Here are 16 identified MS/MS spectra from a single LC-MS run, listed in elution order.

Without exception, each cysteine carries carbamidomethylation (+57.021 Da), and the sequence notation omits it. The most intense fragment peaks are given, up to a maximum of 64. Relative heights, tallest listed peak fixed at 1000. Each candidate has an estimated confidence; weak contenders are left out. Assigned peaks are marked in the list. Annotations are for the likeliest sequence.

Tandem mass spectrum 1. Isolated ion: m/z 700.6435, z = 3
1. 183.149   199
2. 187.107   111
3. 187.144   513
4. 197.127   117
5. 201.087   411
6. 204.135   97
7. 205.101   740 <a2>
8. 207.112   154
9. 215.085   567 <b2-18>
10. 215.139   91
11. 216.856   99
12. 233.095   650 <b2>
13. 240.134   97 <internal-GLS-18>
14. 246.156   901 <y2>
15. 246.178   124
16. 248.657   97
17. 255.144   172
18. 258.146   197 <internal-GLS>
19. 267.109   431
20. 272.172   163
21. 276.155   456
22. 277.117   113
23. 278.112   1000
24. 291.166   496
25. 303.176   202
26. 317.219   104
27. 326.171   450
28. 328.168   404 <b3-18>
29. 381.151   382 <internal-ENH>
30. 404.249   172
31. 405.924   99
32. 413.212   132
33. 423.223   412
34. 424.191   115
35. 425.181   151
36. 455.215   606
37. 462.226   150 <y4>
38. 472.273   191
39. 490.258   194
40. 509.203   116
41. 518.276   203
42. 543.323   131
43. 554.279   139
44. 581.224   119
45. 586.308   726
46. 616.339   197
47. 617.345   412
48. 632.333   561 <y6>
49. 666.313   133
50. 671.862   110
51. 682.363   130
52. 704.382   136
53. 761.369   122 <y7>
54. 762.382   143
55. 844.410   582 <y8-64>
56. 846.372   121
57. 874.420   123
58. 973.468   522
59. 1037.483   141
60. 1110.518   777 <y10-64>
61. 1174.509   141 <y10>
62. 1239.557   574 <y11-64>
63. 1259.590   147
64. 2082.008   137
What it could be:
- MTIAENHEHEM[Oxidation]EGLSEAR: high
PTMs: oxidation on M11 | Bond coverage: 6 of 17 | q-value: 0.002 | From protein: Uncharacterized protein (LMXM_22_0730, E9AVQ7) | Protein positions: 263-280 | Species: Leishmania mexicana

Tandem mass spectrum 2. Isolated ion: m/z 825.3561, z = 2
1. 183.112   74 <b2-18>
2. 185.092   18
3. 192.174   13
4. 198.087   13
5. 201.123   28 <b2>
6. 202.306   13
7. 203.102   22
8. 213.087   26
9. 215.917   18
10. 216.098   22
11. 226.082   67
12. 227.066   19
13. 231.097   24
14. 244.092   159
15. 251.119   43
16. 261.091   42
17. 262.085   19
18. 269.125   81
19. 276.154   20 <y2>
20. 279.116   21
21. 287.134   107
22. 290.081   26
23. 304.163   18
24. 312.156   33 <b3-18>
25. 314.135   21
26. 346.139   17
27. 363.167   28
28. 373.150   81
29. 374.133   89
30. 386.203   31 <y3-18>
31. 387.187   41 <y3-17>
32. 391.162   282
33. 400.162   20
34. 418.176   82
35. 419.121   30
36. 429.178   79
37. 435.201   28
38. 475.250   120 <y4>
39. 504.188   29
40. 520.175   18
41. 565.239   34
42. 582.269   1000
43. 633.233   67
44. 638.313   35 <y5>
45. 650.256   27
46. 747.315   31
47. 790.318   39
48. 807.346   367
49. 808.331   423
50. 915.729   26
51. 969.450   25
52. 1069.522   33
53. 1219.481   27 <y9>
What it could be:
- VTETCEEYYAQEK: high
PTMs: only the fixed ones | Bond coverage: 5 of 12 | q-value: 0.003 | From protein: Dynein heavy chain (LMXM_13_1650, E9API9) | Protein positions: 3098-3110 | Species: Leishmania mexicana

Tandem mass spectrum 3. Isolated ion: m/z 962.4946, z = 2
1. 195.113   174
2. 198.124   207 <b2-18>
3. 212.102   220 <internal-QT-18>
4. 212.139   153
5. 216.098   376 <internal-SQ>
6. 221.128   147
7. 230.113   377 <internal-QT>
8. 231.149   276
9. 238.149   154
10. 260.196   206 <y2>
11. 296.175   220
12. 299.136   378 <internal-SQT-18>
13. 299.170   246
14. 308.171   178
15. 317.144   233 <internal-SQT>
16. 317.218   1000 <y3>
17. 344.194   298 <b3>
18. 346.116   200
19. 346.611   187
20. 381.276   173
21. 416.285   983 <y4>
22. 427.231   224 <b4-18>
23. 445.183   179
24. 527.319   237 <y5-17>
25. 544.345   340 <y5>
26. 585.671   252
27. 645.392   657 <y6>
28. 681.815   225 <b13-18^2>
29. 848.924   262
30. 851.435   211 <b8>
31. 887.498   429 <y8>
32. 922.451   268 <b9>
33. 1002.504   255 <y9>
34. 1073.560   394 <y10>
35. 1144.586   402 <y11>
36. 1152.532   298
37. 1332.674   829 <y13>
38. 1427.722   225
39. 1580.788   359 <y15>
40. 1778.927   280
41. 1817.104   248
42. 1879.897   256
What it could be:
- KSQTFSTAADNQTQVGIK: very high
PTMs: none | Bond coverage: 11 of 17 | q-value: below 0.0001

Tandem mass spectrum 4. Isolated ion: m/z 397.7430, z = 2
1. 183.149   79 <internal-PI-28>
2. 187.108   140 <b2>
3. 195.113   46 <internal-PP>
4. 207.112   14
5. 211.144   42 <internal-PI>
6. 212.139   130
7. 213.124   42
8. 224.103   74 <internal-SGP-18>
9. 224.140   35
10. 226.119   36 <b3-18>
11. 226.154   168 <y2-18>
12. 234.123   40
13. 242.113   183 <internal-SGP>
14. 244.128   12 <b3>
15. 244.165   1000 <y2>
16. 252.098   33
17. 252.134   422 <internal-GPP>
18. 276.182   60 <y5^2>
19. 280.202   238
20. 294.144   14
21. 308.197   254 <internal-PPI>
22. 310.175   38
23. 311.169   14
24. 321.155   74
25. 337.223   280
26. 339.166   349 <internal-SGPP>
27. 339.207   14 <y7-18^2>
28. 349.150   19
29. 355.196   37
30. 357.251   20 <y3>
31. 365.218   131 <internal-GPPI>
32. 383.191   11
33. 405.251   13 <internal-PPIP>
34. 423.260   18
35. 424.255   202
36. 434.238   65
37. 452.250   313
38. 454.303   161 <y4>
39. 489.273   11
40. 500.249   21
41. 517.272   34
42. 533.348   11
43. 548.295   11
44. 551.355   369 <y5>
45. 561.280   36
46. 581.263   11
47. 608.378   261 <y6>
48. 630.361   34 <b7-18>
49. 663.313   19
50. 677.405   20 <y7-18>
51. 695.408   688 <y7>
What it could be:
- VSGPPIPK: very high
PTMs: none | Bond coverage: 6 of 7 | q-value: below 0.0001 | From protein: Flagellar attachment zone protein 1 conserved domain-containing protein (LMXM_25_1060, E9AXI5) | Protein positions: 684-691 | Species: Leishmania mexicana

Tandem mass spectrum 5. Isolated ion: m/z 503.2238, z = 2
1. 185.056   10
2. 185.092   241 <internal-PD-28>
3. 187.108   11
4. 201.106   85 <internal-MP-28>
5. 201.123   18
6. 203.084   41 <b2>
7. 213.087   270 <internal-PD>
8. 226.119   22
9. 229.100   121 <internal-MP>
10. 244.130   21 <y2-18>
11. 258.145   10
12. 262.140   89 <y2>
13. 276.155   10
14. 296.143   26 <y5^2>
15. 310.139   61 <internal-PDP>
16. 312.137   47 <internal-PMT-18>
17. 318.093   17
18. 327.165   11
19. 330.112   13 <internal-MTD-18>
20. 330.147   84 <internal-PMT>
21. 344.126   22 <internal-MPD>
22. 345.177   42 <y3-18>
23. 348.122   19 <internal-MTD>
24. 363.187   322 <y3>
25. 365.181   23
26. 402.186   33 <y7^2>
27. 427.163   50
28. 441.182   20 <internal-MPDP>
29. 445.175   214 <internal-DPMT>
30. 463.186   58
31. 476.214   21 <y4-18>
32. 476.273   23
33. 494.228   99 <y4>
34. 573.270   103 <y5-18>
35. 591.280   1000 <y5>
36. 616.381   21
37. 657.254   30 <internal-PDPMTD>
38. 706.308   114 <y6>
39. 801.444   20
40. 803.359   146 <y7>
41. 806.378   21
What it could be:
- AMPDPMTDK: very high
PTMs: none | Bond coverage: 6 of 8 | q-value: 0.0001 | From protein: EF-hand domain-containing protein (LMXM_24_1560, E9AX01) | Protein positions: 563-571 | Species: Leishmania mexicana

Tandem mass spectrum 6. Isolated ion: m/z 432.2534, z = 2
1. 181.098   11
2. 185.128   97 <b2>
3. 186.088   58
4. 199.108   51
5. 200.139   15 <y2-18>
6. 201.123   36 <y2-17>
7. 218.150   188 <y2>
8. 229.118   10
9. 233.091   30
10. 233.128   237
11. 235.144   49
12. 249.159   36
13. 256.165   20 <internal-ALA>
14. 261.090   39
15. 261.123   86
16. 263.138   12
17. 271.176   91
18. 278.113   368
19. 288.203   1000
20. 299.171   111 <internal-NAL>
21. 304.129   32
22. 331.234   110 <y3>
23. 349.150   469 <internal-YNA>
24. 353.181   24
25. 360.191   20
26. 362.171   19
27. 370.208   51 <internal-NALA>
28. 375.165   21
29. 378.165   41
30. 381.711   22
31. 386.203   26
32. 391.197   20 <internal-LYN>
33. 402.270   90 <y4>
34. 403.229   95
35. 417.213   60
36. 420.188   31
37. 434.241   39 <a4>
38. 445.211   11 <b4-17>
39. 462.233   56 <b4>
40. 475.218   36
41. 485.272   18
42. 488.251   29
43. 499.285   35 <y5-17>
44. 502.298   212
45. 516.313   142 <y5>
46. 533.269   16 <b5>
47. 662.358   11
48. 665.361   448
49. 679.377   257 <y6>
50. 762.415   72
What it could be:
- ALYNALAK: very high
PTMs: none | Bond coverage: 5 of 7 | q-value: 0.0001 | From protein: Clathrin heavy chain (LMXM_36_1630, E9AST4) | Protein positions: 890-897 | Species: Leishmania mexicana
Likely co-fragmented peptide: TPYVDLR (2+, m/z 432.23): b2 199.108, y2 288.203, b3 362.171, y3 403.229, y4 502.298, y5 665.361, y6 762.415

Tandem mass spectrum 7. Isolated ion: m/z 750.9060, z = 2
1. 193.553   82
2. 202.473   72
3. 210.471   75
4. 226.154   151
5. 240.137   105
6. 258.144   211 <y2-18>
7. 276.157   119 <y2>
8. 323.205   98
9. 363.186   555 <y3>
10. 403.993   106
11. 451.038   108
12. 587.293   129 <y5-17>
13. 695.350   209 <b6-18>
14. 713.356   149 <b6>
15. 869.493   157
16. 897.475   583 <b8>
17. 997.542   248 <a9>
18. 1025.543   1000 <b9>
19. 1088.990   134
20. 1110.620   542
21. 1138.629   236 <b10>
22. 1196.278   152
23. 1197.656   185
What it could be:
- EALRENLAQLSEK: high
PTMs: none | Bond coverage: 5 of 12 | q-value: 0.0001 | From protein: Flagellar attachment zone protein 1 conserved domain-containing protein (LMXM_26_1960, E9AYH6) | Protein positions: 107-119 | Species: Leishmania mexicana

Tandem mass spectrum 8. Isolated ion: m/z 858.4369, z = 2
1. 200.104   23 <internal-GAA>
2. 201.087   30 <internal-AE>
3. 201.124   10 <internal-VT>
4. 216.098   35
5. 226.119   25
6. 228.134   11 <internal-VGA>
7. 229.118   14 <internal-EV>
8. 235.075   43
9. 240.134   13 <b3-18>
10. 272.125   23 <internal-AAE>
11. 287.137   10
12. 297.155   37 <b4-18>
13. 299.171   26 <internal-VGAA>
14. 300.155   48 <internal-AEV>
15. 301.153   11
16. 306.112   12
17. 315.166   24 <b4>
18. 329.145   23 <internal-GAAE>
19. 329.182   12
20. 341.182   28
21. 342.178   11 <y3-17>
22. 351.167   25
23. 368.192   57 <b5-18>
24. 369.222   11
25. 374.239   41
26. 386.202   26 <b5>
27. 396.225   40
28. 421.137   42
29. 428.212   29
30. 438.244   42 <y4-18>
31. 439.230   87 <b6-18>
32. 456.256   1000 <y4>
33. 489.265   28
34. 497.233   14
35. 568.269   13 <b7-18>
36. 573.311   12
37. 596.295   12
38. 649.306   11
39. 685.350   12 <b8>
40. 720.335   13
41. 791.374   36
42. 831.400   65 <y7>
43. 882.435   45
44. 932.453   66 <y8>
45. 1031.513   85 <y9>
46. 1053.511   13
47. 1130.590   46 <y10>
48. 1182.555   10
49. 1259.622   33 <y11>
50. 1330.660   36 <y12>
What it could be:
- ASVGAAEVVTPYDPPSR: very high
PTMs: none | Bond coverage: 8 of 16 | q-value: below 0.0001 | From protein: CCDC81 HU domain-containing protein (LMXM_36_5110, E9ATU5) | Protein positions: 194-210 | Species: Leishmania mexicana

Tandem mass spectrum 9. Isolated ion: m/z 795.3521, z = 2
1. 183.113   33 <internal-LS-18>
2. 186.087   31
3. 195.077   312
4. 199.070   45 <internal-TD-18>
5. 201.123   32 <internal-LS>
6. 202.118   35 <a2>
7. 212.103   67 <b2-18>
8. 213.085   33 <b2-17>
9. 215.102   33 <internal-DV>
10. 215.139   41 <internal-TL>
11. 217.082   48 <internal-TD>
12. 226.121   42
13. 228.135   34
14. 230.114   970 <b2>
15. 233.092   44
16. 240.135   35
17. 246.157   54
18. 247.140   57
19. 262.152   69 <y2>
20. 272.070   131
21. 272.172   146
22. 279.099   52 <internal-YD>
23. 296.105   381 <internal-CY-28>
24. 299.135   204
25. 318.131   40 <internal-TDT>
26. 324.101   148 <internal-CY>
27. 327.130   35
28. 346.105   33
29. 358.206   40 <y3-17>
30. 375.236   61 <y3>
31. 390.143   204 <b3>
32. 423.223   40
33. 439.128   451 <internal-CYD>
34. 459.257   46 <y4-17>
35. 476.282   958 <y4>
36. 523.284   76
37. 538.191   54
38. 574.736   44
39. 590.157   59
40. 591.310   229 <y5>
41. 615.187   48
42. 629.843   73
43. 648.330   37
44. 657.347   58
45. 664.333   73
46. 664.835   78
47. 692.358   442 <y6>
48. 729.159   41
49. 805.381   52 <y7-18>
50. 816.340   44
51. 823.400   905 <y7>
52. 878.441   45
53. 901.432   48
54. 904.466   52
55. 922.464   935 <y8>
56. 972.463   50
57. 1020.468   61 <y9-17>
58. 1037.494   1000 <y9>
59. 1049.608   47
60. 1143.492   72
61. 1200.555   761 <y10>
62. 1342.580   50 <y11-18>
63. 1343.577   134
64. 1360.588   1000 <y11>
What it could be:
- TQCYDVMTDTLSR: very high
PTMs: only the fixed ones | Bond coverage: 10 of 12 | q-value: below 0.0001 | From protein: Dynein heavy chain, cytoplasmic (LMXM_25_0980, E9AXH6) | Protein positions: 2253-2265 | Species: Leishmania mexicana

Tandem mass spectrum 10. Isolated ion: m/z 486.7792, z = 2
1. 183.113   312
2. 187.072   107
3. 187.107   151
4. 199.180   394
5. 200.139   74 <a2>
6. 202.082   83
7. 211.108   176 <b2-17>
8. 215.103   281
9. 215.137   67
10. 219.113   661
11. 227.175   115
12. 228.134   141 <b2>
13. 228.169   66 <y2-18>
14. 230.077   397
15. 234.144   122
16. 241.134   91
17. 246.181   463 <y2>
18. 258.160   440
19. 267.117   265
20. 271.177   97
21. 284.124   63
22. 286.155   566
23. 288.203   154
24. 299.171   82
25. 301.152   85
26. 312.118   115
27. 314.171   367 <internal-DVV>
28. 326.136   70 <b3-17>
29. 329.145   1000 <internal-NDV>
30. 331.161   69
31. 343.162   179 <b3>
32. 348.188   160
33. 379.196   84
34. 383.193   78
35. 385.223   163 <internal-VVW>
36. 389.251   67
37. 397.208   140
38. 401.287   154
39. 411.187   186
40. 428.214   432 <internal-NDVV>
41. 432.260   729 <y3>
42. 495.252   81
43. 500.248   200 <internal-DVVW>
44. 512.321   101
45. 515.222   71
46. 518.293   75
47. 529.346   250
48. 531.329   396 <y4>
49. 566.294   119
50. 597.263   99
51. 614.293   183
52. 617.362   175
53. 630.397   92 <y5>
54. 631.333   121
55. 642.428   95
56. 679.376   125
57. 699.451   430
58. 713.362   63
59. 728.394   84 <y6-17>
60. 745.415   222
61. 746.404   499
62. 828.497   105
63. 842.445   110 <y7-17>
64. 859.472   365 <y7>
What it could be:
- INDVVWVK: very high
PTMs: none | Bond coverage: 6 of 7 | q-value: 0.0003 | From protein: Elongation initiation factor 2 alpha subunit,putative (LMXM_03_0980, E9AJY2) | Protein positions: 130-137 | Species: Leishmania mexicana

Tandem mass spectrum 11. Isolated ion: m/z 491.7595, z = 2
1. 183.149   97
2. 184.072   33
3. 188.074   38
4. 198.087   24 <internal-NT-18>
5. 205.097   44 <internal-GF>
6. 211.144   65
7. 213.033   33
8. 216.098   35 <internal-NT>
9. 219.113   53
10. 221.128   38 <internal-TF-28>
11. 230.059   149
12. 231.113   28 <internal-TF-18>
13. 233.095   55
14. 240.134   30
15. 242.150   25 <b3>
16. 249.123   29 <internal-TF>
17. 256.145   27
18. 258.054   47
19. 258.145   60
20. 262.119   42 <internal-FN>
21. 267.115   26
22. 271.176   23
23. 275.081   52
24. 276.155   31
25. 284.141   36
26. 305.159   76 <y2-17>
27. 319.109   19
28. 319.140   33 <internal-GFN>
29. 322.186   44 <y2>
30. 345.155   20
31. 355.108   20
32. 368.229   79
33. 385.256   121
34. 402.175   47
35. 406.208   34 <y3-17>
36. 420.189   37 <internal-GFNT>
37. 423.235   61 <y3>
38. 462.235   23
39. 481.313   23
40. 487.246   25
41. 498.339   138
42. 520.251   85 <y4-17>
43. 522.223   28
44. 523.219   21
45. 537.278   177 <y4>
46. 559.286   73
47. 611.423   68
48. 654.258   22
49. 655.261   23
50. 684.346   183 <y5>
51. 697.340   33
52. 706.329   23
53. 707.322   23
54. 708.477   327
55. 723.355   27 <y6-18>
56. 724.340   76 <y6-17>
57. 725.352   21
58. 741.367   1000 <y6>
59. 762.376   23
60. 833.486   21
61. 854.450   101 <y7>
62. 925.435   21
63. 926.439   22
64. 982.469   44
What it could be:
- GAIGFNTFR: very high
PTMs: none | Bond coverage: 6 of 8 | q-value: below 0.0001 | From protein: 40S ribosomal protein S6 (LMXM_21_1780, E9AVH4) | Protein positions: 81-89 | Species: Leishmania mexicana
Likely co-fragmented peptide: CNPILPLR (2+, m/z 491.78): b2 275.081, y3 385.256, y4 498.339, y5 611.423, y6 708.477

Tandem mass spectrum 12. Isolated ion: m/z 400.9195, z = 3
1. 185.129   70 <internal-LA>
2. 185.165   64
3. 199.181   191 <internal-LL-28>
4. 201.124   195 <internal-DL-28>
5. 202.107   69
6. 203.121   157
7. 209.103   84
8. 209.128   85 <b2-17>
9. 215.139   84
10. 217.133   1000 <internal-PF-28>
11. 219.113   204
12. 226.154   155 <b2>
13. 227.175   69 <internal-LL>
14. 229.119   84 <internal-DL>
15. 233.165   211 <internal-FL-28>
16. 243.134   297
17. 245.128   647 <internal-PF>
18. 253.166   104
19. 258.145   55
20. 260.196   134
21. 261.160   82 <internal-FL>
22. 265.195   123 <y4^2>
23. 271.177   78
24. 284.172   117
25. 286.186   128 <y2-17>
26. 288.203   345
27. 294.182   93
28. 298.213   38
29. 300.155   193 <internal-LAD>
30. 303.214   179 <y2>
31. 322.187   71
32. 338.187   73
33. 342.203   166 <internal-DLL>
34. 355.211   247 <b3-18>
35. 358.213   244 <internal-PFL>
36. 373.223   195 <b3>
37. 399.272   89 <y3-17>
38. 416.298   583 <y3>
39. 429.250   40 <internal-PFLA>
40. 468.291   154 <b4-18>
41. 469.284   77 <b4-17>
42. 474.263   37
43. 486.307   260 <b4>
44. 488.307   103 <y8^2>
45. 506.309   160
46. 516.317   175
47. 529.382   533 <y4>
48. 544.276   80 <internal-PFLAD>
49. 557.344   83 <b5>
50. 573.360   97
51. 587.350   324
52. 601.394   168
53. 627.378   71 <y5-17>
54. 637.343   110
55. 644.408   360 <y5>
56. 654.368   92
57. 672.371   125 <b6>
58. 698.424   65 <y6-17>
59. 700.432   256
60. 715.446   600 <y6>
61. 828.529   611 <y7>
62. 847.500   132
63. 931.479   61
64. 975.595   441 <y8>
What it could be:
- KPFLADLLRK: very high
PTMs: none | Bond coverage: 7 of 9 | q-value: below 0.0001 | From protein: EF-hand domain-containing protein (LMXM_06_0220, E9AKQ0) | Protein positions: 17-26 | Species: Leishmania mexicana

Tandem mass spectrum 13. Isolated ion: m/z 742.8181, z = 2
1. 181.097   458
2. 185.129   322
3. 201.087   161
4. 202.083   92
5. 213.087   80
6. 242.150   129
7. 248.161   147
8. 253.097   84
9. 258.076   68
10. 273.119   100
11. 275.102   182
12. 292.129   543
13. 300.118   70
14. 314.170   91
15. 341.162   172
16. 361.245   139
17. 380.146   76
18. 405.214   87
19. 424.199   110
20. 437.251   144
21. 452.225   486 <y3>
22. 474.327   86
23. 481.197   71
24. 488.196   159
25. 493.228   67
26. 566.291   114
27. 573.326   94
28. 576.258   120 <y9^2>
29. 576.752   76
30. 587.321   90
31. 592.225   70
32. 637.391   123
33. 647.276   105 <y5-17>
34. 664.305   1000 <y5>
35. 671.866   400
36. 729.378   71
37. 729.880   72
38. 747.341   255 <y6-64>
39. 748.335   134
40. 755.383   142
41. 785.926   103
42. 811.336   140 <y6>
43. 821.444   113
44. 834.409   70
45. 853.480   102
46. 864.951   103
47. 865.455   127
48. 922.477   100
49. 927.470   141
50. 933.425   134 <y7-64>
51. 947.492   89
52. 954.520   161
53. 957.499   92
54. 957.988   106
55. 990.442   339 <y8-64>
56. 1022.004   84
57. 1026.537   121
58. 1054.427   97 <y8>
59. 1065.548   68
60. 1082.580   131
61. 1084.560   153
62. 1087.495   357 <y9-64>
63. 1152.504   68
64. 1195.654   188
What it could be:
- ADFPGWM[Oxidation]PDYNR: high
PTMs: oxidation on M7 | Bond coverage: 5 of 11 | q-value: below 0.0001 | From protein: STOP axonemal protein (LMXM_24_1980, E9AX44) | Protein positions: 116-127 | Species: Leishmania mexicana

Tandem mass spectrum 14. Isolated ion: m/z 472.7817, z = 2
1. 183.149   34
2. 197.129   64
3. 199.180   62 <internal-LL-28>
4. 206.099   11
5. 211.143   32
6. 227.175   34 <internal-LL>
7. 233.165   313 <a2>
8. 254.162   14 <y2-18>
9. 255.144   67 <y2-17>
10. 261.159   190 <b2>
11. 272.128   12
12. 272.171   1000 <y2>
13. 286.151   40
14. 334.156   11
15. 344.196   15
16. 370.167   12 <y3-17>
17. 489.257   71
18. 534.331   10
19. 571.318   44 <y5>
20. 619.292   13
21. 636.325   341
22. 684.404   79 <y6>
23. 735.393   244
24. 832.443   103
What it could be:
- FLLIADPR: high
PTMs: none | Bond coverage: 3 of 7 | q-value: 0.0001 | From protein: Putative 40S ribosomal protein S16 (LMXM_26_0880, E9AY66) | Protein positions: 121-128 | Species: Leishmania mexicana
Likely co-fragmented peptide: LPVFWQR (2+, m/z 473.27): b2 211.143, y3 489.257, y4 636.325, y5 735.393, y6 832.443

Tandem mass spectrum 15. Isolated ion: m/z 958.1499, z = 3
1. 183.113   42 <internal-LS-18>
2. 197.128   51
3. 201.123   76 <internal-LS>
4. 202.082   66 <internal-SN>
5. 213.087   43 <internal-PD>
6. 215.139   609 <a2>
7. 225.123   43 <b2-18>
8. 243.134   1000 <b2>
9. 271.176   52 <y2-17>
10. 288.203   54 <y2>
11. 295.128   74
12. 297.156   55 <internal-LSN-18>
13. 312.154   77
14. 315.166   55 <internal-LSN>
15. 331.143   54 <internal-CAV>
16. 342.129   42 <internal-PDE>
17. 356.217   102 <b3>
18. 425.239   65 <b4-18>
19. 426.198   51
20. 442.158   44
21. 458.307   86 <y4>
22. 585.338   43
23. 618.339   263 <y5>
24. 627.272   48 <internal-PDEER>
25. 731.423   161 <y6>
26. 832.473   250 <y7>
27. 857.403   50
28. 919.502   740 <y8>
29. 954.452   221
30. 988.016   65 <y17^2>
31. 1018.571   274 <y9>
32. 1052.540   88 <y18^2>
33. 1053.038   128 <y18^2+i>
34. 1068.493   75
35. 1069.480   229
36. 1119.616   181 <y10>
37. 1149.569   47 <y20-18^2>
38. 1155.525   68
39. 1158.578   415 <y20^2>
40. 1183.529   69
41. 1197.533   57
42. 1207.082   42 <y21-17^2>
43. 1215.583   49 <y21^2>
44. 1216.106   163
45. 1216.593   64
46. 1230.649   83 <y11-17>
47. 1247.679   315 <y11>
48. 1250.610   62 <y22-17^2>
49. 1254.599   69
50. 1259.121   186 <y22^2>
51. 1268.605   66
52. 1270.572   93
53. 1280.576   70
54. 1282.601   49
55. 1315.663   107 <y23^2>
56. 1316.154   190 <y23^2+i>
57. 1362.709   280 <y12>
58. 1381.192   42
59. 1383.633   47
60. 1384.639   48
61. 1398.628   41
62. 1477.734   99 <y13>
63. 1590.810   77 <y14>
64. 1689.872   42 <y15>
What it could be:
- IELSNPDEERVIDDQTVSTICAVLR: very high
PTMs: only the fixed ones | Bond coverage: 19 of 24 | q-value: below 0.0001 | From protein: Paraflagellar rod component (LMXM_36_4230, E9ATK7) | Protein positions: 622-646 | Species: Leishmania mexicana

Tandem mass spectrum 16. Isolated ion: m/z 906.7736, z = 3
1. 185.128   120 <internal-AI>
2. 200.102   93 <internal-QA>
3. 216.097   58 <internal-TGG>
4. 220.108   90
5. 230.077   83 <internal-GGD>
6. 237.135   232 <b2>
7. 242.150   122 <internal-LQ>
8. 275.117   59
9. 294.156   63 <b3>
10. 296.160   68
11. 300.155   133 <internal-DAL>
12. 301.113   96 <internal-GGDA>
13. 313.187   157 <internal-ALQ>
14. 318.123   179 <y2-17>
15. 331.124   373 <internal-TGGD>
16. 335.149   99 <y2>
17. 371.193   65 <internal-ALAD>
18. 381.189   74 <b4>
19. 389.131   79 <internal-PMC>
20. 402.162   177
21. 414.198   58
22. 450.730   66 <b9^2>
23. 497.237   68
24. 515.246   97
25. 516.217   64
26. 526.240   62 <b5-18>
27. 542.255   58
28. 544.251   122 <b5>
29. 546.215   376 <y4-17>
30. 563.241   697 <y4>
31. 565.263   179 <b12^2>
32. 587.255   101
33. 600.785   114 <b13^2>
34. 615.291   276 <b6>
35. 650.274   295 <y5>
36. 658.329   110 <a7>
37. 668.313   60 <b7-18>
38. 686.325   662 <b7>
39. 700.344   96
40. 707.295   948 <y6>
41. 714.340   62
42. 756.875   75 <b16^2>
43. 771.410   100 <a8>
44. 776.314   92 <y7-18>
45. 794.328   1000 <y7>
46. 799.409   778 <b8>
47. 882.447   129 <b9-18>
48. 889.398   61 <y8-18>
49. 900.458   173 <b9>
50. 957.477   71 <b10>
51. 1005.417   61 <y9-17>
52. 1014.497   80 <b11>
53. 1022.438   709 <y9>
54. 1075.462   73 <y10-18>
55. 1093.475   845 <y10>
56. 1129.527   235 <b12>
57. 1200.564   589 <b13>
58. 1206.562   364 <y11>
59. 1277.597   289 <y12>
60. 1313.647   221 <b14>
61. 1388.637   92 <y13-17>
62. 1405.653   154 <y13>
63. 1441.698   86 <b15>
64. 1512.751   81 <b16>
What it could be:
- VHGSYAAITGGDALQALADLSGSPMCR: very high
PTMs: only the fixed ones | Bond coverage: 22 of 26 | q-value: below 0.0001

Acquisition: Species: Leishmania mexicana MHOM/GT/2001/U1103. The study asks how loss of the axonemal protein CFAP44 changes the protein composition of the Leishmania mexicana flagellar axoneme. Flagellar skeletons were purified from CFAP44 knockout promastigotes and the parental Cas9 T7 line and compared by label-free quantitative proteomics. The enzyme used for digestion was trypsin. Instrument: Q Exactive; fragmentation: HCD.